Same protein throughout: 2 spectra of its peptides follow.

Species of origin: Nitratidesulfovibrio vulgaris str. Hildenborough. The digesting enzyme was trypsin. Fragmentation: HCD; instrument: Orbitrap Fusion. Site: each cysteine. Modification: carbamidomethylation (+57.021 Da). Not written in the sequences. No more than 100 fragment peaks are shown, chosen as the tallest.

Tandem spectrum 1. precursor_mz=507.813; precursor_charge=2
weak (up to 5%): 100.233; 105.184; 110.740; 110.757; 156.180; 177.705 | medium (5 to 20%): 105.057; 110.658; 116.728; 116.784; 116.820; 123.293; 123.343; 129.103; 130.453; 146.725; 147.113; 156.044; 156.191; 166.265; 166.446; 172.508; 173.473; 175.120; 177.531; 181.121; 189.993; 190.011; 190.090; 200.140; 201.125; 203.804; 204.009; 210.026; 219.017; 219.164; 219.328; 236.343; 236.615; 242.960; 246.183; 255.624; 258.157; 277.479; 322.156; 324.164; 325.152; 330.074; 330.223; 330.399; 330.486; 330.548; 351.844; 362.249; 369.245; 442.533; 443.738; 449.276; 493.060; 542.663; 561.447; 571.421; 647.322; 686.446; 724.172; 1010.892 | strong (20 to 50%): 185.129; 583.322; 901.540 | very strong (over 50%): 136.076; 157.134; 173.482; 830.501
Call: LAGSN[Deamidated]LLVVK (0.98)
Matched peaks: 830.501 y(8); 157.134 a(2); 901.540 y(9); 185.129 b(2); 571.421 y(5); 129.103 y(1)-H2O; 686.446 y(6); 147.113 y(1); 246.183 y(2)

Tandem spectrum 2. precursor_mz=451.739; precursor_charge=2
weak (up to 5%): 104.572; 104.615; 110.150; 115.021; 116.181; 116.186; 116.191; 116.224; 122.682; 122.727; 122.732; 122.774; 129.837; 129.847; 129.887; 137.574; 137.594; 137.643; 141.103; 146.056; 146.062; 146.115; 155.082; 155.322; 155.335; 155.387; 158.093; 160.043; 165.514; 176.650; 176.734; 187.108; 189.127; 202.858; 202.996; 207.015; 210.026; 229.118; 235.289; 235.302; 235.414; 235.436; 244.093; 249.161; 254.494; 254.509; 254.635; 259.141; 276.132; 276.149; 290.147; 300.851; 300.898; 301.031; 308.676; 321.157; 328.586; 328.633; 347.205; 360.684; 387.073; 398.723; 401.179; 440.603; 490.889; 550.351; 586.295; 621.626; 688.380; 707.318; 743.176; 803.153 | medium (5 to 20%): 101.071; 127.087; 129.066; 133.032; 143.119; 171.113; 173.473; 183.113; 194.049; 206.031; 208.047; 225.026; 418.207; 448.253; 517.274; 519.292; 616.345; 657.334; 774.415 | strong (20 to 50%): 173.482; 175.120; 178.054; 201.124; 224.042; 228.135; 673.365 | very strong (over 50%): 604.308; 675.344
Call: GAVASVQDR (0.99)
Matched peaks: 675.344 y(6); 604.308 y(5); 175.120 y(1); 228.135 b(3); 517.274 y(4); 774.415 y(7); 143.119 int. AV-CO; 418.207 y(3); 657.334 y(6)-H2O; 129.066 b(2); 171.113 int. AV; 101.071 a(2); 586.295 y(5)-H2O; 401.179 y(3)-NH3; 290.147 y(2); 158.093 y(1)-NH3; 244.093 int. QD; 259.141 y(4)++; 187.108 int. SV

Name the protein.
Large ribosomal subunit protein uL4 (rplD, Q72CH9).

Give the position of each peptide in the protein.
LAGSNLLVVK (118-127), GAVASVQDR (196-204).

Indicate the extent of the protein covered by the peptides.
The protein has 206 residues and they cover 19 of them (9%).